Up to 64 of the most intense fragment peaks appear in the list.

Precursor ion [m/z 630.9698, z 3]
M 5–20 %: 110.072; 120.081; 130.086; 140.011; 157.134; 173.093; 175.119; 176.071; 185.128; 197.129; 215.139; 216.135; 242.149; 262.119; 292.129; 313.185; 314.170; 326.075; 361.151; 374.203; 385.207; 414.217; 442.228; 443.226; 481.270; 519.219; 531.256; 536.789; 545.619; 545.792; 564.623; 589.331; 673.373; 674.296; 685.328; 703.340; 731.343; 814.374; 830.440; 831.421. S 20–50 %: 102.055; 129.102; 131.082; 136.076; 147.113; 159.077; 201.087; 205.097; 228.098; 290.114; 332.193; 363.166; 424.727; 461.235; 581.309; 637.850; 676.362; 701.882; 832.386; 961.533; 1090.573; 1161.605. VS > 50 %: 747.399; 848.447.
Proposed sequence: TGS(ph)YGALAEITASKEGQK (confidence 90%); else T(ph)GSYGALAEITASKEGQK (confidence 5%)
Same sequence; the site is what is uncertain.
Modifications: phosphorylation on S3; Chemical formula: C77H128N21O32P; Theoretical neutral mass: 1889.8772 Da; Precursor error: +5.5 ppm; Intensity explained: 78%; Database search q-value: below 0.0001; Taxon: Homo sapiens; Neutral mass: 1889.888 Da
Peaks accounted for, taking the likeliest candidate: 848.447 is y8; 747.399 is y7; 129.102 is y1-18; 701.882 is y14^2+; 676.362 is y6; 159.077 is b2; 136.076 is imm(Y); 228.098 is b3-98; 961.533 is y9; 147.113 is y1; 131.082 is a2; 102.055 is imm(E); 581.309 is y11^2+; 424.727 is y8^2+; 1090.573 is y10; 832.386 is b9-98; 637.850 is y12^2+; 201.087 is int(AE); 332.193 is y3; 461.235 is y4; 1161.605 is y11; 703.340 is b8-98; 242.149 is int(GAL); 519.219 is b6-98; 673.373 is y13^2+; 185.128 is int(AL); 130.086 is y1-17; 314.170 is int(LAE); 326.075 is b3; 481.270 is y9^2+; 830.440 is y8-18; 215.139 is int(IT); 173.093 is int(TA); 545.792 is y10^2+; 589.331 is y5; 216.135 is int(SK); 197.129 is int(IT-18); 292.129 is int(YGA); 313.185 is int(GALA); 536.789 is y10-18^2+; 157.134 is int(AL-28); 374.203 is y7^2+; 831.421 is y8-17; 385.207 is int(ALAE); 443.226 is y4-18

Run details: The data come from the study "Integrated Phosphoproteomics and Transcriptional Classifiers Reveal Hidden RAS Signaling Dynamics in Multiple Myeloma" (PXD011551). The sample derives from Homo sapiens. The digesting enzyme was trypsin. The measurements used Q Exactive Plus as the mass spectrometer and HCD for fragmentation.